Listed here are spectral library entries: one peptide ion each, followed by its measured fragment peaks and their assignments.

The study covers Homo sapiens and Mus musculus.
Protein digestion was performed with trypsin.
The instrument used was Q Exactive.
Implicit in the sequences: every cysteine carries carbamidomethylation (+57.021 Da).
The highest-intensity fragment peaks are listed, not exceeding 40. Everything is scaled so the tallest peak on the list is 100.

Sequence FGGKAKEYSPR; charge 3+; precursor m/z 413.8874
(86.097,42)
(87.056,3)
(88.040,3)
(104.053,4)
(110.071,7)
(120.081,100) imm F
(129.102,77)
(130.086,6)
(136.075,7) imm Y
(147.112,8)
(157.134,3)
(173.128,5)
(175.118,9) y1
(177.102,5) a2
(186.123,7) int(GK)
(205.096,4) b2
(243.144,4) int(GGK)
(255.145,3) y2-NH3
(272.171,5) y2
(296.172,4)
(301.141,3)
(314.181,6) int(GGKA)
(359.203,8) y3
(407.232,3)
(416.240,8)
(451.757,13)
(489.770,4) y8++
(518.282,7) y9++
(522.266,11) y4
(525.222,10)
(537.789,4) y10-H2O++
(546.793,39) y10++
(553.310,3)
(581.306,3)
(589.327,7)
(638.308,7)
(651.306,10) y5
(728.372,7)
(779.405,8) y6
(850.437,10) y7
Confidence in the match: high, 99%